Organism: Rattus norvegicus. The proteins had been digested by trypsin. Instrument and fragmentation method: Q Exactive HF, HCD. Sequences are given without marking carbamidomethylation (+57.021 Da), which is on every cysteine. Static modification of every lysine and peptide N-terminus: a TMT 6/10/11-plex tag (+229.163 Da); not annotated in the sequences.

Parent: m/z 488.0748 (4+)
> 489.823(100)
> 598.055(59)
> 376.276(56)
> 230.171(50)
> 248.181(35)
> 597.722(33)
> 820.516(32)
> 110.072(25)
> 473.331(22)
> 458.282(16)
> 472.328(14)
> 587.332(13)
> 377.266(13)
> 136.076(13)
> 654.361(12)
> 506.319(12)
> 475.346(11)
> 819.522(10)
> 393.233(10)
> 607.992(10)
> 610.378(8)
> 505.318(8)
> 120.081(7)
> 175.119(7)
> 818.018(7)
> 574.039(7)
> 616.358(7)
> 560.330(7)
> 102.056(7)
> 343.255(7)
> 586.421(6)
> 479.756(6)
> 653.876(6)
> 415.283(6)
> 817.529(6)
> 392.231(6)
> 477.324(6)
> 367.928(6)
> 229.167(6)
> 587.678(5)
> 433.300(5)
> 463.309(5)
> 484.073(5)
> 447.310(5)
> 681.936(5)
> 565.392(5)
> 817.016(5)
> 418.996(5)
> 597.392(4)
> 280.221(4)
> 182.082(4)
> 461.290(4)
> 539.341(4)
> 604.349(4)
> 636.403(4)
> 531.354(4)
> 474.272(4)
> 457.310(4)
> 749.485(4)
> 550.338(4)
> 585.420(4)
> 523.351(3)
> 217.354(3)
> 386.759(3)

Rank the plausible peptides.
KNAKPLSFK
Match confidence: firm
Close rivals: none

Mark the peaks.
376.28 y1, 523.35 y2, 610.38 y3, 820.52 y5, 681.94 y8 2+, 386.76 b3 2+, 565.39 b4 2+, 377.27 b4 3+, 447.31 b6 3+, 506.32 y2-NH3, 120.08 immonium F, 230.17 tag ion

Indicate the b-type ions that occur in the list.
b3, b4 and b6.

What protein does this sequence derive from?
peptidylprolyl isomerase (Fkbp3, A0A8I6AGJ8), residues 157 to 165.

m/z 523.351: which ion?
Ion: y2. m/z: 523.351. Corresponds to the last 2 residues (FK), charge 1+.